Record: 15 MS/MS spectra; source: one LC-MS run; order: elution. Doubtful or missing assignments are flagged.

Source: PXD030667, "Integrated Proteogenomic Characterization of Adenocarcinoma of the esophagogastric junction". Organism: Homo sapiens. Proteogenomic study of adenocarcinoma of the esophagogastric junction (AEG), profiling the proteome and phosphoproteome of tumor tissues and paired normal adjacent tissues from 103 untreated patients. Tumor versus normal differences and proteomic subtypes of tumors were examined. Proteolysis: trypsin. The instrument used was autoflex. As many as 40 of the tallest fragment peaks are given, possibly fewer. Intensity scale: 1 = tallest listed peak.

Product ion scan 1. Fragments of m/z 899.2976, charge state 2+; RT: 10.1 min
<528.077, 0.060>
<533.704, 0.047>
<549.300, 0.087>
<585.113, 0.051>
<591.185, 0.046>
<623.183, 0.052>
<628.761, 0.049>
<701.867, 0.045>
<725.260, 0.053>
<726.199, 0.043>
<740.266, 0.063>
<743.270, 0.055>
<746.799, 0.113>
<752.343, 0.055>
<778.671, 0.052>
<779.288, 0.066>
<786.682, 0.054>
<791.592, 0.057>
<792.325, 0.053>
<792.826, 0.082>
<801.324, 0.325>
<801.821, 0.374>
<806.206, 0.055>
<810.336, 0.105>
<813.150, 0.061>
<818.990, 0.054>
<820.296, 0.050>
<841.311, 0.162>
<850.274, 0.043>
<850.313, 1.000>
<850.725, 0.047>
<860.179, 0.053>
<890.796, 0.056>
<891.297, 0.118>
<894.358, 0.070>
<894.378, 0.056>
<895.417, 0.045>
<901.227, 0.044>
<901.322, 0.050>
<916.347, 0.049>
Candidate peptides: unidentified

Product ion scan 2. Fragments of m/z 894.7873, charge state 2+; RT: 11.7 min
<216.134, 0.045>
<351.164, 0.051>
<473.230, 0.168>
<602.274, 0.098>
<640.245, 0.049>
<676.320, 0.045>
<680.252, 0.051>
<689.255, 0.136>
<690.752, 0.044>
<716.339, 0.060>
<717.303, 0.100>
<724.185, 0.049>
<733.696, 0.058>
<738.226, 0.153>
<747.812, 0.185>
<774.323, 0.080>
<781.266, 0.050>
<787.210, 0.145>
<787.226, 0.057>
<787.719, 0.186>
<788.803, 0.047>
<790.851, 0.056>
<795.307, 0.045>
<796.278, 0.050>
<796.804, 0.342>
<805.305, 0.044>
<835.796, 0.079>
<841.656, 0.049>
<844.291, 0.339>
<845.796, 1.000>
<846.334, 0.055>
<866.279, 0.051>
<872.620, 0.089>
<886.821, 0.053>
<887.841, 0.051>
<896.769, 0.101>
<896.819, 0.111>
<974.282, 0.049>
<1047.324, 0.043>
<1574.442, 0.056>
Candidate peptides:
  SKPS[Phospho]S[Phospho]S[Phospho]EEDEGPGDK | 80%
  something unlisted | 20%
Labelled peaks: b2+ = 216.134; y5+ = 473.230; y6+ = 602.274; y7+ = 717.303; y13-H3PO4++ = 738.226; y13++ = 787.226; precursor-H3PO4++ = 845.796; y8+ = 846.334; b8-H3PO4+ = 974.282

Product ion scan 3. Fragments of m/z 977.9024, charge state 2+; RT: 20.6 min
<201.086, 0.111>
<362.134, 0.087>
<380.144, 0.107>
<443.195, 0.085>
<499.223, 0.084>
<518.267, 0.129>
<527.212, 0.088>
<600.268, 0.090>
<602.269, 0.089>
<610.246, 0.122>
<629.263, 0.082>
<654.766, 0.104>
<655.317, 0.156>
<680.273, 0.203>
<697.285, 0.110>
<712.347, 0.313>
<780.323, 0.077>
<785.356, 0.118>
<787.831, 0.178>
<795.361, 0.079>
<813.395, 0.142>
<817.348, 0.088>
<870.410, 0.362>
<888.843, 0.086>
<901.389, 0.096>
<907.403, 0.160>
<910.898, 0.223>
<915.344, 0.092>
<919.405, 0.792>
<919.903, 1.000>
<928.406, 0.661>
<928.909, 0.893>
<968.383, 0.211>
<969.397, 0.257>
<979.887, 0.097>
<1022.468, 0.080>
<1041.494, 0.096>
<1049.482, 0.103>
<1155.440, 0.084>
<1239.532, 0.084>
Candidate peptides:
  YSEFTSTTS[Phospho]GTGHNQTR with an M+1 precursor | 35%
  YSEFTS[Phospho]TTSGTGHNQTR with an M+1 precursor | 25%
  YSEFTST[Phospho]TSGTGHNQTR with an M+1 precursor | 20%
  YSEFT[Phospho]STTSGTGHNQTR with an M+1 precursor | 10%
These differ only in where the modification sits.
Labelled peaks for the first candidate: b3-H2O+ = 362.134; b3+ = 380.144; y4+ = 518.267; b4+ = 527.212; b5-H2O+ = 610.246; y12-H2O++ = 654.766; b6-H2O+ = 697.285; y6+ = 712.347; y14++ = 787.831; y7+ = 813.395; y8+ = 870.410; precursor-H3PO4++ = 928.406; precursor-H3PO4++ M+1 = 928.909

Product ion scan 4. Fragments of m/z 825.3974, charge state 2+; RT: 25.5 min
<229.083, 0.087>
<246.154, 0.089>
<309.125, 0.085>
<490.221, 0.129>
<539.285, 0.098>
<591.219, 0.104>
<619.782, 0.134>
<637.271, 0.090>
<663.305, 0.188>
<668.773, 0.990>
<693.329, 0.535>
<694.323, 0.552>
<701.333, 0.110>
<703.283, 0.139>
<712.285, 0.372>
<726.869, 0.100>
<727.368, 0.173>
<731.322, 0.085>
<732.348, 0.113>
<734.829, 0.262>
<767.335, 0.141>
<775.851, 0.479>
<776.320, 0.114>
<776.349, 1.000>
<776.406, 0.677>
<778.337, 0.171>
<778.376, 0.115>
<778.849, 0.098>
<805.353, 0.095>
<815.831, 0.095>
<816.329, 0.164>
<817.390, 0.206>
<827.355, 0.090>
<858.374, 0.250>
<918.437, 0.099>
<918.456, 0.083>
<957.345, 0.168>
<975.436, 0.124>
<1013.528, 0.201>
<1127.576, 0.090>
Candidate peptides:
  IKNS[Phospho]NPALNDNLEK | 70%
  something unlisted | 30%
Labelled peaks: b5-H3PO4+ = 539.285; b5+ = 637.271; y6+ = 732.348; precursor-H3PO4++ = 776.406; b7+ = 805.353; b8+ = 918.437; y9+ = 1013.528; y10+ = 1127.576

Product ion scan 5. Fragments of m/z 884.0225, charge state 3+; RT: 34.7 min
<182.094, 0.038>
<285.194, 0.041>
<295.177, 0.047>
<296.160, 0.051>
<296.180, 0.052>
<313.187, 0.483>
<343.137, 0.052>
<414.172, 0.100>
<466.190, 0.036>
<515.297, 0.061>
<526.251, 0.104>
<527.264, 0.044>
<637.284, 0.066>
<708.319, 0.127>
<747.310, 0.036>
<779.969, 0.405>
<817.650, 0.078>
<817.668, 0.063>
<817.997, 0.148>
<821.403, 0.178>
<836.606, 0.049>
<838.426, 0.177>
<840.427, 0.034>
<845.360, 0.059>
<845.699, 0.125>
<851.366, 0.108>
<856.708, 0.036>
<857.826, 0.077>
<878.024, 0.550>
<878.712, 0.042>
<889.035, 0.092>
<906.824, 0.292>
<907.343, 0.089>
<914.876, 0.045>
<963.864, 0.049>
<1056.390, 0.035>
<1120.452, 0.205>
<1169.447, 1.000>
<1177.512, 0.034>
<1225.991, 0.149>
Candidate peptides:
  QAIPEDAIPEES[Phospho]GDEDEDDPDKR | 60%
  something unlisted | 40%
Labelled peaks: b2-H2O+ = 182.094; a3+ = 285.194; b3-H2O+ = 295.177; b3-NH3+ = 296.160; b3+ = 313.187; y4+ = 515.297; PEDAI internal = 526.251; b6-NH3+ = 637.284; b7-NH3+ = 708.319; y20+++ = 779.969; b8-NH3+ = 821.403; b8+ = 838.426; precursor-H3PO4+++ = 851.366; y15-H3PO4++ = 857.826; precursor-H2O+++ = 878.024; y15++ = 906.824; y18++ = 1056.390; y20-H3PO4++ = 1120.452; y20++ = 1169.447; y21++ = 1225.991

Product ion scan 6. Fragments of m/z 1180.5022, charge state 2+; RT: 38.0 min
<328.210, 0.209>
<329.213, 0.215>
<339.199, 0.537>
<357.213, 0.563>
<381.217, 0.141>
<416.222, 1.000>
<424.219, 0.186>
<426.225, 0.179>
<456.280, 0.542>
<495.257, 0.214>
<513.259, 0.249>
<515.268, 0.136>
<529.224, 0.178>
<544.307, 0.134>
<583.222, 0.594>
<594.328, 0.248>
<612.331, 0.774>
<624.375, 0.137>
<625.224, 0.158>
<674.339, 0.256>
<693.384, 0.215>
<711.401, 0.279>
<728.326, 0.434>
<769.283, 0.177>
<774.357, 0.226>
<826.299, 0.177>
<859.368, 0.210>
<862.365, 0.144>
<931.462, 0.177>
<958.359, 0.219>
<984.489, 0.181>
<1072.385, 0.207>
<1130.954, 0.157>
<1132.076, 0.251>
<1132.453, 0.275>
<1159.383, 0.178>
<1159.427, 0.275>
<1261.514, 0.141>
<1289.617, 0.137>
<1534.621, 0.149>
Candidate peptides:
  AVSVVSSVDSAQASDMGGES[Phospho]PGSR | 85%
  something unlisted | 15%
Precursor error: -4.3 ppm
Share of listed intensity explained: 59%
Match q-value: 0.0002
Specificity: one end was not made by the enzyme
Labelled peaks: b4-H2O+ = 339.199; b4+ = 357.213; y4+ = 416.222; b5+ = 456.280; y5+ = 583.222; b7-H2O+ = 612.331; b8-H2O+ = 711.401; y8-H3PO4+ = 728.326; y7+ = 769.283; y8+ = 826.299; y9-H3PO4+ = 859.368; b10+ = 931.462; b11-H2O+ = 984.489; y10+ = 1072.385; y12-H3PO4+ = 1132.453; y11+ = 1159.427

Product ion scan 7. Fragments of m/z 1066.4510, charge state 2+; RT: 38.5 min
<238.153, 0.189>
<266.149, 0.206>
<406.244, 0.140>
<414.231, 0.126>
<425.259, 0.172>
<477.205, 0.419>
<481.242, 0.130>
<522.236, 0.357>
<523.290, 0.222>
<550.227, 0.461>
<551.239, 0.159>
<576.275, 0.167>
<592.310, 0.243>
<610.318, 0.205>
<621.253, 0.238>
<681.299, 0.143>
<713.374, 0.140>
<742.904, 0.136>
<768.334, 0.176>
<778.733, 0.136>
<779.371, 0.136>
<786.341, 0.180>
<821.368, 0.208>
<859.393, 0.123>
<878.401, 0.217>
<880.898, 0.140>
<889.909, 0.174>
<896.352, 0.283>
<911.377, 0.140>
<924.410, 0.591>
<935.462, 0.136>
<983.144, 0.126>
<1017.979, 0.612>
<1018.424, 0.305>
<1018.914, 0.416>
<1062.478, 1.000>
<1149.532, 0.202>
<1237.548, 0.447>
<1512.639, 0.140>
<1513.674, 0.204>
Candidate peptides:
  VSS[Phospho]PVASGMSSPSGGSTVSFSH | 45%
  VSSPVASGMSS[Phospho]PSGGSTVSFSH | 35%
  VSSPVASGMS[Phospho]SPSGGSTVSFSH | 10%
  VSSPVAS[Phospho]GMSSPSGGSTVSFSH | 5%
These differ only in where the modification sits.
Labelled peaks for the first candidate: y4+ = 477.205; b6-H3PO4+ = 523.290; b5+ = 550.227; y5+ = 576.275; b7-H3PO4+ = 610.318; b6+ = 621.253; y8+ = 821.368; y9+ = 878.401; y19-H2O++ = 880.898; y19++ = 889.909; b9+ = 896.352; y20-H3PO4++ = 924.410; y11+ = 1062.478; y12+ = 1149.532

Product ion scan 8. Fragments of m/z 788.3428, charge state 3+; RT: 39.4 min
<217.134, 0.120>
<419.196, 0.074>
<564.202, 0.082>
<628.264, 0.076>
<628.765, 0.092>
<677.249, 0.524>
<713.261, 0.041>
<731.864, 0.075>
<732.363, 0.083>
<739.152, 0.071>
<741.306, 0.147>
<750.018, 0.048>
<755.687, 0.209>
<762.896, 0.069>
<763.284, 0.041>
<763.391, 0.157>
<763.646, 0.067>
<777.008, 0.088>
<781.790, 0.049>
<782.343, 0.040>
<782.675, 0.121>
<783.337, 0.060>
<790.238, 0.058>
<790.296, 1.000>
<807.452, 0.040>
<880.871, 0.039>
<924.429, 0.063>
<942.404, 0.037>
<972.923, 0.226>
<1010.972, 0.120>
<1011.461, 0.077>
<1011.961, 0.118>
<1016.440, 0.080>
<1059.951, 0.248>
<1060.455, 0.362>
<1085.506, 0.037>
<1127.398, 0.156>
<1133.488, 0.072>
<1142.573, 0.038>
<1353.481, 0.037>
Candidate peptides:
  PFSSPSMS[Phospho]PSHGMNIHNLASGK | 70%
  PFSSPSMSPSHGMNIHNLAS[Phospho]GK | 5%
  PFSSPS[Phospho]MSPSHGMNIHNLASGK | 5%
  something unlisted | 20%
These differ only in where the modification sits.
Labelled peaks for the first candidate: a2+ = 217.134; b4+ = 419.196; y14++ = 731.864; y14++ M+1 = 732.363; precursor-H3PO4+++ = 755.687; precursor-H2O+++ = 782.343; precursor-NH3+++ = 782.675; y16++ = 880.871; y18++ = 972.923; y20-H3PO4++ = 1010.972; y19++ = 1016.440; y20++ = 1059.951; y20++ M+1 = 1060.455; y21++ = 1133.488

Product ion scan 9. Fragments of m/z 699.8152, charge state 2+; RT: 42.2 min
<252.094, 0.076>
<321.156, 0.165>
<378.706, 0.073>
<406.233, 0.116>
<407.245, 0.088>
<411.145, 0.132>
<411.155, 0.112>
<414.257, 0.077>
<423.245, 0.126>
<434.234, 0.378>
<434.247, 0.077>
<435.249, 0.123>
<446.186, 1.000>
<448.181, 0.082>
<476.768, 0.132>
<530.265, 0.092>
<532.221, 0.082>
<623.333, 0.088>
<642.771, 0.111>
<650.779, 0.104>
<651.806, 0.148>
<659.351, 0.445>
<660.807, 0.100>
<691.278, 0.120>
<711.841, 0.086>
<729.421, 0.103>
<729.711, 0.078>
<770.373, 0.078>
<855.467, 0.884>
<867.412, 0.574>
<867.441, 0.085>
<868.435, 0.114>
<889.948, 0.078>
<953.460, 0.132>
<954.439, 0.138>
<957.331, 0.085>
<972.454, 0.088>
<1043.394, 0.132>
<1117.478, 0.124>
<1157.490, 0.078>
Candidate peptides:
  GS[Phospho]PPLPAGPVPSQD | 90%
Precursor error: -5.0 ppm
Share of listed intensity explained: 54%
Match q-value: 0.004
Specificity: one end was not made by the enzyme
Labelled peaks: b4-H3PO4+ = 321.156; b5-H3PO4+ = 434.234; y4+ = 446.186; b5+ = 532.221; b8-H3PO4+ = 659.351; y8+ = 770.373; b10-H3PO4+ = 855.467; y9+ = 867.412; b10+ = 953.460

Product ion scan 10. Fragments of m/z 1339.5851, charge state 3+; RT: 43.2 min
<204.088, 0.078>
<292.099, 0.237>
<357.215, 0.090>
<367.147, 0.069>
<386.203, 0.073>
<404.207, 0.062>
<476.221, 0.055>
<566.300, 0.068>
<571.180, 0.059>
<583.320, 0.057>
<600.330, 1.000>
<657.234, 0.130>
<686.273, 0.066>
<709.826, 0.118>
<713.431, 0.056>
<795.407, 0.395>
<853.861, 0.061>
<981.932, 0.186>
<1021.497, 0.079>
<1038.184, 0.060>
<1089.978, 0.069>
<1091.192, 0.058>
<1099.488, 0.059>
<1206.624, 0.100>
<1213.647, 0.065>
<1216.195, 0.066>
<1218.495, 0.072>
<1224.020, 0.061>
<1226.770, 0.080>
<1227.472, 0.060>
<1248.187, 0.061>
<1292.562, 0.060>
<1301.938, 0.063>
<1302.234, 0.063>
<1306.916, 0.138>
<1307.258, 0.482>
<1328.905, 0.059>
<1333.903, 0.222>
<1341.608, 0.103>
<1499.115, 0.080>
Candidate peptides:
  LKN[Deamidated]GFPHPEPDC[Carbamidomethyl]NPS[Phospho]EAASEESNSEIEQEIPVEQK | 60%
  something unlisted | 40%
Labelled peaks: b3+ = 357.215; y3-H2O+ = 386.203; y3+ = 404.207; y5+ = 600.330; y6+ = 713.431; b7+ = 795.407; b9+ = 1021.497; precursor-H3PO4+++ = 1306.916; precursor-H3PO4+++ M+1 = 1307.258; precursor-NH3+++ = 1333.903

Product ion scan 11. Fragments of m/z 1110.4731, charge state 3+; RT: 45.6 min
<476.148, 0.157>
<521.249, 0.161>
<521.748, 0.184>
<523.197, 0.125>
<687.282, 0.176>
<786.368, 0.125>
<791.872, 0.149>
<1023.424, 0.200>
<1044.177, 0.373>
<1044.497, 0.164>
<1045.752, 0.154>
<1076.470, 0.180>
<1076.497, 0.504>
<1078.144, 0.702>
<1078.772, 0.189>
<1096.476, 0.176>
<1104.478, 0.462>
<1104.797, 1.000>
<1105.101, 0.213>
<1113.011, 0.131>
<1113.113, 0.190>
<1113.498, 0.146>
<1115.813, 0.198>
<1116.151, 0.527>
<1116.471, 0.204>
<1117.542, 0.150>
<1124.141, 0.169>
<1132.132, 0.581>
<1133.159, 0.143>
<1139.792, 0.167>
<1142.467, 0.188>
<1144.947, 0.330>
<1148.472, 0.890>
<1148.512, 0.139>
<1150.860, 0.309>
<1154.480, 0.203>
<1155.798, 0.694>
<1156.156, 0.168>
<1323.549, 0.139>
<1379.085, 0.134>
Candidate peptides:
  EDDDVIVNKPHVS[Phospho]DEEEEEPPFYHHPF | 25%
  something unlisted | 75%
Labelled peaks: y8++ = 521.249; y8++ M+1 = 521.748; b6+ = 687.282; precursor-H2O+++ = 1104.478; precursor-NH3+++ = 1104.797; y18-H2O++ = 1142.467; b19++ = 1144.947

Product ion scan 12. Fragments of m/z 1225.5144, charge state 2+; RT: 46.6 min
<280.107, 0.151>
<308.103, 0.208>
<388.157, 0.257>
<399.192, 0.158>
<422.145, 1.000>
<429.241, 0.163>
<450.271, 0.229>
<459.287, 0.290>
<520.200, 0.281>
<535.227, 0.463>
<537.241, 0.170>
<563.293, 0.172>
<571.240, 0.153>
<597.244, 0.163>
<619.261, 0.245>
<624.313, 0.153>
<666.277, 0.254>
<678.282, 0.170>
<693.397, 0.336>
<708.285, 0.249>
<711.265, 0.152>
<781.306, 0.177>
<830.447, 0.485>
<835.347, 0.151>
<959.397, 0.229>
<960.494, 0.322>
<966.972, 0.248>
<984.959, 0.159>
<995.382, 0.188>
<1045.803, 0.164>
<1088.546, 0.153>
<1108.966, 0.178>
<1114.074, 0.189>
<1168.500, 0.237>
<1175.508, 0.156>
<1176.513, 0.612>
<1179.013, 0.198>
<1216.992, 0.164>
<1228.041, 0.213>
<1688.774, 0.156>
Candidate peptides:
  FC[Carbamidomethyl]NIMGSS[Phospho]NGVDQEHFSNVVK with an M+1 precursor | 40%
  FC[Carbamidomethyl]NIMGS[Phospho]SNGVDQEHFSNVVK with an M+1 precursor | 30%
  FC[Carbamidomethyl]NIMGS[Phospho]SN[Deamidated]GVDQEHFSNVVK | 10%
  something unlisted | 20%
Labelled peaks for the first candidate: a2+ = 280.107; b2+ = 308.103; b3+ = 422.145; y4+ = 459.287; b4+ = 535.227; b5+ = 666.277; y6+ = 693.397; y7+ = 830.447

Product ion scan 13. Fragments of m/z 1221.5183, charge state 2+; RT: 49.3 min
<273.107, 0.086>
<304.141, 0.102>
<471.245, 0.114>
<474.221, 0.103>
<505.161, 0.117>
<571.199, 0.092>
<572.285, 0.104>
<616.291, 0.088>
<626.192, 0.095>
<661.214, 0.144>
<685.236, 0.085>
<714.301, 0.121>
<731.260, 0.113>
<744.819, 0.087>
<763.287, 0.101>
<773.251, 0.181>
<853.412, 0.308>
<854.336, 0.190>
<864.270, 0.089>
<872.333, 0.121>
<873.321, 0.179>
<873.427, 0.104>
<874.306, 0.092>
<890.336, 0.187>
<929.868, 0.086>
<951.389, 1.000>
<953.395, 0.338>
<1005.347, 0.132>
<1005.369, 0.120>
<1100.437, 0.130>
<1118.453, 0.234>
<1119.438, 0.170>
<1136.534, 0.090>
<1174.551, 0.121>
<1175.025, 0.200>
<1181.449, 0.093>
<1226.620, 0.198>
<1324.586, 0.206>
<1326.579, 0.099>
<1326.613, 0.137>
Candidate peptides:
  EEEDSSNVDLPYIPAENS[Phospho]PTR | 75%
  EEEDSSNVDLPYIPAENSPT[Phospho]R | 15%
These differ only in where the modification sits.
Labelled peaks for the first candidate: b7-H2O+ = 773.251; y8-H3PO4+ = 853.412; y7+ = 854.336; b8-H2O+ = 872.333; b8-NH3+ = 873.321; b8+ = 890.336; y8+ = 951.389; b9+ = 1005.369; b10-H2O+ = 1100.437; b10+ = 1118.453; y11-H3PO4+ = 1226.620; y11+ = 1324.586

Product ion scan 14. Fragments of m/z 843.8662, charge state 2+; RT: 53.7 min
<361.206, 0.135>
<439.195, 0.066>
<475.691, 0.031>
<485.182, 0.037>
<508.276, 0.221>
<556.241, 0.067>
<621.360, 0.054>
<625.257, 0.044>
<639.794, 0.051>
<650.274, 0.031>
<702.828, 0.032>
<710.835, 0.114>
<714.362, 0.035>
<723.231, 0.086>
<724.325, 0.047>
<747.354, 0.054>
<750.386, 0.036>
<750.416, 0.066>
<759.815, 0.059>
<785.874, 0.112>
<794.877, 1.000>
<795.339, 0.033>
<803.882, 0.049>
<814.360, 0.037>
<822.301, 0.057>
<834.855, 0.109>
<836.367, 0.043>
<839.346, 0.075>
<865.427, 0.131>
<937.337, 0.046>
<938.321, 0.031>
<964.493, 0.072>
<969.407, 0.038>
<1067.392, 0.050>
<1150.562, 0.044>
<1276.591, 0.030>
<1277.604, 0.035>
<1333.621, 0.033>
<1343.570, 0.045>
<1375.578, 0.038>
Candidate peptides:
  PASGGS[Phospho]GEVDELFDVK | 75%
  PAS[Phospho]GGSGEVDELFDVK | 25%
These differ only in where the modification sits.
Labelled peaks for the first candidate: y3+ = 361.206; b6-H3PO4+ = 439.195; y4+ = 508.276; y5+ = 621.360; b8-H3PO4+ = 625.257; y11-H2O++ = 650.274; y14-H3PO4++ = 710.835; b8+ = 723.231; b9-H3PO4+ = 724.325; y14++ = 759.815; precursor-H3PO4++ = 794.877; y15++ = 795.339; b9+ = 822.301; precursor-H2O++ = 834.855; b10-H3PO4+ = 839.346; y7+ = 865.427; b10+ = 937.337; y8+ = 964.493; y10+ = 1150.562; y12-H3PO4+ = 1276.591; y12-H3PO4+ M+1 = 1277.604; y13-H3PO4+ = 1333.621; b14-H3PO4+ = 1343.570

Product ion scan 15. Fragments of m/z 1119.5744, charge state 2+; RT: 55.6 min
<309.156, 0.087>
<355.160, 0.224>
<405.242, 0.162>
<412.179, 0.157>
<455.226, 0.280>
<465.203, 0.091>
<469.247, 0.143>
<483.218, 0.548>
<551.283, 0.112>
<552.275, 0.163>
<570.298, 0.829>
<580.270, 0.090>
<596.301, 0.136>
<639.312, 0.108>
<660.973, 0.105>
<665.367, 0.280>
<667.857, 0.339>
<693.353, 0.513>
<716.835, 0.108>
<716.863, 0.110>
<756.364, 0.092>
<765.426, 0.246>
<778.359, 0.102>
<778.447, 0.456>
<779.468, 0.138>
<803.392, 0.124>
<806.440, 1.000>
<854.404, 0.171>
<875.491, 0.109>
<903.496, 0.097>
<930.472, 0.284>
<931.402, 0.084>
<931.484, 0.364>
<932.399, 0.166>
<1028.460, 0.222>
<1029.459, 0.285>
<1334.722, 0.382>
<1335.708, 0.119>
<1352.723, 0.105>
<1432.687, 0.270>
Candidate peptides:
  PGAEGAPLLPPPLPPPS[Phospho]PPGSGR | 98%
Precursor error: +4.3 ppm
Share of listed intensity explained: 71%
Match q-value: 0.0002
Labelled peaks: b4+ = 355.160; b5+ = 412.179; a6+ = 455.226; b6-H2O+ = 465.203; b6+ = 483.218; a7+ = 552.275; y6+ = 570.298; b7+ = 580.270; y7-H3PO4+ = 639.312; y14-H3PO4++ = 667.857; b8+ = 693.353; y14++ = 716.863; a9+ = 778.447; b9+ = 806.440; a10+ = 875.491; b10+ = 903.496; y10-H3PO4+ = 930.472; y9+ = 931.402; y10+ = 1028.460; y10+ M+1 = 1029.459; y14-H3PO4+ = 1334.722; y14+ = 1432.687